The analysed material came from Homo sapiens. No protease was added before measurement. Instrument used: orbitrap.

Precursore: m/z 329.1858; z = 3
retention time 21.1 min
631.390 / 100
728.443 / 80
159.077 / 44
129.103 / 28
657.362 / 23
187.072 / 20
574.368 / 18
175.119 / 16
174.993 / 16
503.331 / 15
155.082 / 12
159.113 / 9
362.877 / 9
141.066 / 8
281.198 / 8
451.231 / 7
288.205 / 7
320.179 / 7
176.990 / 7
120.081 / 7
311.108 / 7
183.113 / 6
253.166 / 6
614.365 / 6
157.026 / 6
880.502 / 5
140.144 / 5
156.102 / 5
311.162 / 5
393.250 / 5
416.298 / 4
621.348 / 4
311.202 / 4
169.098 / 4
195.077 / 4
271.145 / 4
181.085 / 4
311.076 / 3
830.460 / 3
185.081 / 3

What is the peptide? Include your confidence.
DAAPGASKLR
Estimated confidence: near certain, 99%

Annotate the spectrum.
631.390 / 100 y6
728.443 / 80 y7
159.077 / 44 a2
129.103 / 28 ?
657.362 / 23 ?
187.072 / 20 b2
574.368 / 18 y5
175.119 / 16 y1
174.993 / 16 ?
503.331 / 15 y4
155.082 / 12 PG internal
159.113 / 9 ?
362.877 / 9 ?
141.066 / 8 ?
281.198 / 8 ?
451.231 / 7 ?
288.205 / 7 y2
320.179 / 7 ?
176.990 / 7 ?
120.081 / 7 ?
311.108 / 7 ?
183.113 / 6 ?
253.166 / 6 ?
614.365 / 6 y6-NH3
157.026 / 6 ?
880.502 / 5 ?
140.144 / 5 ?
156.102 / 5 ?
311.162 / 5 ?
393.250 / 5 ?
416.298 / 4 y3
621.348 / 4 ?
311.202 / 4 ?
169.098 / 4 AP internal
195.077 / 4 ?
271.145 / 4 ?
181.085 / 4 ?
311.076 / 3 ?
830.460 / 3 ?
185.081 / 3 ?

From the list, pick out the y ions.
y1, y2, y3, y4, y5, y6 and y7.

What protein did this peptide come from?
Cyclic GMP-AMP synthase (CGAS, Q8N884), residues 157 to 166.

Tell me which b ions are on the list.
b2.